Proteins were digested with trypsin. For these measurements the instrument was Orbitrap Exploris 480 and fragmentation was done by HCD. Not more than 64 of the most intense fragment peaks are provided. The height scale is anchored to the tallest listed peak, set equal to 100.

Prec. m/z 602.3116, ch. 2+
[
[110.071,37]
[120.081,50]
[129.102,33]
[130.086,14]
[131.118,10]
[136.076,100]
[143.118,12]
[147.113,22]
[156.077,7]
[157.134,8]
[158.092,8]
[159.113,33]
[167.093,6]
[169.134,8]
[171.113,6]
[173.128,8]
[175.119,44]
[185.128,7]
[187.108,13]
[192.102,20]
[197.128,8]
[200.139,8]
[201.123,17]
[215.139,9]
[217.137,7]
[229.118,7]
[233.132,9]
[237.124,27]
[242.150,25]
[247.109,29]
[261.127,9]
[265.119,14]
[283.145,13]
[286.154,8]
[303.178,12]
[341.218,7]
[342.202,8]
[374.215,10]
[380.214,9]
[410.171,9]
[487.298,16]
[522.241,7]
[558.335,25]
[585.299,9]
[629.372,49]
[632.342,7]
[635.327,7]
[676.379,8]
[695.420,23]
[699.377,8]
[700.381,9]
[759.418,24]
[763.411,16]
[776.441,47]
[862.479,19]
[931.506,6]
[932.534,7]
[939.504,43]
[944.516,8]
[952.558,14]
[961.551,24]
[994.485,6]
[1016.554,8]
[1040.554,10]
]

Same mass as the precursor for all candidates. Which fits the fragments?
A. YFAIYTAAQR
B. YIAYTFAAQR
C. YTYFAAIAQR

(C)

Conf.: secure
Peak labels: 175.119 y1; 303.178 y2; 374.215 y3; 487.298 y4; 558.335 y5; 629.372 y6; 776.441 y7; 939.504 y8; 1040.554 y9; 265.119 b2; 158.092 y1-NH3; 286.154 y2-NH3; 759.418 y7-NH3; 380.214 y7-NH3++; 247.109 b2-H2O; 410.171 b3-H2O; 237.124 a2; 157.134 int(AI-CO); 185.128 int(AI); 120.081 Imm-F; 136.076 Imm-Y
Another precursor seems to contribute: IQVVSPLQYR [z=2] - 242.150 b2; 341.218 b3; 676.379 y5; 763.411 y6; 862.479 y7; 961.551 y8